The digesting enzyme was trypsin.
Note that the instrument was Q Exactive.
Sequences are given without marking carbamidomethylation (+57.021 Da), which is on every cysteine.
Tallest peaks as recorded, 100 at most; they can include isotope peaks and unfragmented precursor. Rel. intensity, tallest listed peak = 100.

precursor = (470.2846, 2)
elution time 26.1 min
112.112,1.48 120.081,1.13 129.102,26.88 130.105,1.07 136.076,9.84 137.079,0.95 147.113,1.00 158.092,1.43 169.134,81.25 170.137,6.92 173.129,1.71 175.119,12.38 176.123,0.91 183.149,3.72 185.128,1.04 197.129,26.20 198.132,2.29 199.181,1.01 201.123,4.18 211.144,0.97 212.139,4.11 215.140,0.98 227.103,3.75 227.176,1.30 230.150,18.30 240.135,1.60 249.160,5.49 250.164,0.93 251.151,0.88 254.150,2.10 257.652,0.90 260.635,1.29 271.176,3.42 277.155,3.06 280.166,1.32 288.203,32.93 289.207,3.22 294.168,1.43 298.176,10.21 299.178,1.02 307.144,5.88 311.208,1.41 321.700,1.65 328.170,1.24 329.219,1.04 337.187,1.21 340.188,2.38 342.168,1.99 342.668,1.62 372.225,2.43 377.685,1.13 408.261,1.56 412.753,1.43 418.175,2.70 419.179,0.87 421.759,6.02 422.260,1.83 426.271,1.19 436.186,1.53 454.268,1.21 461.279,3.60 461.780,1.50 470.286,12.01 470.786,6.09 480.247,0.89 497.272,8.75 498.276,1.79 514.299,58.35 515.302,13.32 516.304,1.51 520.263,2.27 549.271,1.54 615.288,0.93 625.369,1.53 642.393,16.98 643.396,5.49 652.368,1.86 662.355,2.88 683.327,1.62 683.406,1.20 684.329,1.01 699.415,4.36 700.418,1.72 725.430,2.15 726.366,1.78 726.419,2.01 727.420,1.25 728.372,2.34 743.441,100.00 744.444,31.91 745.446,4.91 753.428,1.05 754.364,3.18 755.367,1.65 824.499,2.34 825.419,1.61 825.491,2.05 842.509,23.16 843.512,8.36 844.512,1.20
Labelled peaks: 175.12 y1 +R | 288.20 y2 +I | 514.30 y4 +PE | 257.65 y4(2+) | 642.39 y5 +K | 321.70 y5(2+) | 743.44 y6 +T | 372.23 y6(2+) | 842.51 y7 +V | 421.76 y7(2+) | 197.13 b2 +PV | 298.18 b3 +T | 426.27 b4 +K | 652.37 b6 +PE | 158.09 y1-NH3 | 271.18 y2-NH3 | 497.27 y4-NH3 | 625.37 y5-NH3 | 725.43 y6-H2O | 726.42 y6-NH3 | 824.50 y7-H2O | 412.75 y7-H2O(2+) | 280.17 b3-H2O | 408.26 b4-H2O | 169.13 a2 | 461.28 precursor-H2O(2+) | 470.29 precursor(2+) | 173.13 internal VT-CO | 201.12 internal VT | 212.14 internal TK-H2O | 227.10 internal PE | 230.15 internal TK | 311.21 internal VTK-H2O | 329.22 internal VTK | 340.19 internal PEI | 170.14 a2 13C | 176.12 y1 13C | 198.13 b2 13C | 289.21 y2 13C | 299.18 b3 13C | 422.26 y7(2+) 13C | 461.78 precursor-H2O(2+) 13C | 470.79 precursor(2+) 13C | 498.28 y4-NH3 13C | 515.30 y4 13C | 516.30 y4 13C2 | 643.40 y5 13C | 727.42 y6-NH3 13C | 744.44 y6 13C | 745.45 y6 13C2 | 843.51 y7 13C | 844.51 y7 13C2
Best hit: PVTKPEIR
ID confidence: confident
Other possibilities: none in contention
Modified residues: none
Chemical formula: C42H74N12O12
Matched intensity: 82%
Bonds covered: 6 of 7
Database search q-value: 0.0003
Measured neutral mass: 938.555 Da
Cleavage: one end was not made by the enzyme